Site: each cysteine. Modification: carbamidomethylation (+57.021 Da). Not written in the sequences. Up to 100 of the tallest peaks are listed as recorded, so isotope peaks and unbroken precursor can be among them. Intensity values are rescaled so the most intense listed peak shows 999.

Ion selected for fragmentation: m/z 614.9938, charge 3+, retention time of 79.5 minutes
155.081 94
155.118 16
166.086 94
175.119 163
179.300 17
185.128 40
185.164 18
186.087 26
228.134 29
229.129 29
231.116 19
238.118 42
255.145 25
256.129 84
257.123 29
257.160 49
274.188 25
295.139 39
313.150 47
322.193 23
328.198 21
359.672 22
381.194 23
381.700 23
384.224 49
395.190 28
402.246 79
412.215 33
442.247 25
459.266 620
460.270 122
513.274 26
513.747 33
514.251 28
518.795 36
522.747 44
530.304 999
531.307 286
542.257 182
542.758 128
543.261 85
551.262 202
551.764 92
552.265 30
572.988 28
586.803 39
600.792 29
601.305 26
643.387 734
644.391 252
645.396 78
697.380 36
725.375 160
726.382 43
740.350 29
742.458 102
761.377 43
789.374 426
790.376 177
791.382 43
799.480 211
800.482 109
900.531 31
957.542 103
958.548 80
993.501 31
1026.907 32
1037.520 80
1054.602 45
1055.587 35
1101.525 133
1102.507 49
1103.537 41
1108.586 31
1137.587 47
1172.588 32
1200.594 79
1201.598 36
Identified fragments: y1 +R = 175.119, y2 +V = 274.188, y4 +GA = 402.246, y5 +G = 459.266, y6 +A = 530.304, y7 +I = 643.387, y7++ = 322.193, y8 +V = 742.458, y9 +G = 799.480, y10 +T = 900.531, y11 +G = 957.542, y12 +P = 1054.602, b2 +VM = 231.116, b6++ = 359.672, b7 +A = 789.374, b7++ = 395.190, b10++ +PGT = 522.747, b11 +G = 1101.525, b11++ = 551.262, b12 +V = 1200.594, b12++ = 600.792, y2-NH3 = 257.160, y3-NH3 = 328.198, y5-NH3 = 442.247, y6-NH3 = 513.274, y12-H2O++ = 518.795, b7-CH4SO = 725.375, b10-H2O++ = 513.747, b11-CH4SO = 1037.520, b11-H2O++ = 542.257, a7 = 761.377, a12 = 1172.588, internal PG = 155.081, internal IA = 185.128, internal AGG = 186.087, internal GAV = 228.134, internal P(ox)AA = 256.129, internal AGGA = 257.123, internal PGTG = 313.150, internal PGTGV = 412.215, y5 isotope = 460.270, b10-H2O++ isotope = 514.251, y6 isotope = 531.307, b11-H2O++ isotope = 542.758, b11-H2O++ 2nd isotope = 543.261, b11++ isotope = 551.764, b11++ 2nd isotope = 552.265, y7 isotope = 644.391, y7 2nd isotope = 645.396, b7-CH4SO isotope = 726.382, b7 isotope = 790.376, b7 2nd isotope = 791.382, y9 isotope = 800.482, y11 isotope = 958.548, b12 isotope = 1201.598
Call: VMM(ox)RP(ox)AAPGTGVIAGGAVR
Conf.: 35%
Other contenders: VM(ox)M(ox)RPAAPGTGVIAGGAVR, 25%; VMM(ox)RPASPGTGVIAGGAVR, 10%
Measured neutral mass: 1841.960 Da

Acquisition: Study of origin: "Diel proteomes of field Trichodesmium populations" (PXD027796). Hand-picked colonies rinsed in filtered seawater, collected on 0.2 µm filters and flash frozen; SDS protein extraction, tube-gel trypsin digestion; 4 h C18 nanoLC gradient on a Q Exactive HF, MS1 m/z 380-1280, data-dependent acquisition. Sample conditions: organism: Trichodesmium; material: colonies of mixed morphology; setting: open ocean surface, subtropical Atlantic; extract: SDS protein extract, tryptic digest. The digestion used trypsin. Analysis was carried out on Q Exactive HF.